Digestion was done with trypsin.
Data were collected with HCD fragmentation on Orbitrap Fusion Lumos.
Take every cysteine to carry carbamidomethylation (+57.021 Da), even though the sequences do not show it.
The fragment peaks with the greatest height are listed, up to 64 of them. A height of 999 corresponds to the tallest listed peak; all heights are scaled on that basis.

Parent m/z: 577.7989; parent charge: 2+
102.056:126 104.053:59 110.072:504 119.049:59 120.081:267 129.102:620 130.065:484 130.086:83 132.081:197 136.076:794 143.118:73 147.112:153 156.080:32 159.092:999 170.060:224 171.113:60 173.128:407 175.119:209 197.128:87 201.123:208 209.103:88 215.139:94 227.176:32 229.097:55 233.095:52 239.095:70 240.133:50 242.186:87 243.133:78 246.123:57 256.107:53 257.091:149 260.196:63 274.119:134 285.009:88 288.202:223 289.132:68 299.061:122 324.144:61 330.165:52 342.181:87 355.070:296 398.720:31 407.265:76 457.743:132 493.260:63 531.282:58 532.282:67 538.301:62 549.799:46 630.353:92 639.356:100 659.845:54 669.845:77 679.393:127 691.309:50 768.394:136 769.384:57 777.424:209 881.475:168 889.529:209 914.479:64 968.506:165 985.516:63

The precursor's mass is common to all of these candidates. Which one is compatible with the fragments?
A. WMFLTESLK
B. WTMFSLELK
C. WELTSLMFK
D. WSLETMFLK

WSLETMFLK, listed as D.

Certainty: 99%
Fragment ions: 102.056 (immonium E); 104.053 (immonium M); 120.081 (immonium F); 129.102 (y1-H2O); 130.086 (y1-NH3); 147.112 (y1); 159.092 (immonium W); 246.123 (a2); 256.107 (b2-H2O); 260.196 (y2); 274.119 (b2); 330.165 (SLE internal); 407.265 (y3); 538.301 (y4); 639.356 (y5); 768.394 (y6); 881.475 (y7); 968.506 (y8)
Probably co-isolated: LKEDLLSHTTAELNYGLAHFVNEIR, charge 5, m/z 577.51; its peaks: 175.119 (y1); 242.186 (b2); 288.202 (y2); 630.353 (y5); 777.424 (y6); 914.479 (y7); 985.516 (y8)